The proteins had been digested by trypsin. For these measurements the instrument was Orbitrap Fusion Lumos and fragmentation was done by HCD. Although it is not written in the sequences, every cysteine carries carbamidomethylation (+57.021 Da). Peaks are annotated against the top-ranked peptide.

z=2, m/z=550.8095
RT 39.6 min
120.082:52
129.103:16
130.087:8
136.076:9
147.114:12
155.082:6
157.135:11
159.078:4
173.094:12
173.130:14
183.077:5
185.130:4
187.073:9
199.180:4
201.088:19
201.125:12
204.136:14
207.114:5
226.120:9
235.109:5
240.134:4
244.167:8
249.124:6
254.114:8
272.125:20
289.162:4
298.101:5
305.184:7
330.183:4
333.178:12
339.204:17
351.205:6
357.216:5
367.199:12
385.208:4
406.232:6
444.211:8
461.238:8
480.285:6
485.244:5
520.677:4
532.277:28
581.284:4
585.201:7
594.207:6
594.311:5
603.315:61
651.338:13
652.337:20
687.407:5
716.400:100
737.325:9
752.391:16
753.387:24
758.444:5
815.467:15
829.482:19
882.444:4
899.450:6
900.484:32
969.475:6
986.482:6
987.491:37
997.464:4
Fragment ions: {"147.114": "y1", "333.178": "y3", "461.238": "y4", "532.277": "y5", "603.315": "y6", "716.400": "y7", "829.482": "y8", "201.088": "b2", "272.125": "b3", "385.208": "b4", "129.103": "y1-H2O", "130.087": "y1-NH3", "444.211": "y4-NH3", "183.077": "b2-H2O", "254.114": "b3-H2O", "367.199": "b4-H2O", "480.285": "b5-H2O", "173.094": "a2", "357.216": "a4", "157.135": "AI-CO internal", "159.078": "GE-CO internal", "185.130": "AI internal", "187.073": "GE internal"}
Candidate: EAAILAAQGEK, probability 0.90
Modified residues: none; Molecular formula: C47H81N13O17; Calculated monoisotopic mass: 1099.5873 Da; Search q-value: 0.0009; Order not fixed by the main ion series: E1-A2, G9-E10
Another precursor seems to contribute: ISFTGSTTTGK/2 at m/z 550.29, with b2 201.125, y2 204.136, y3 305.184, y4 406.232, y6 594.311, y7 651.338, y9 899.450, y10 986.482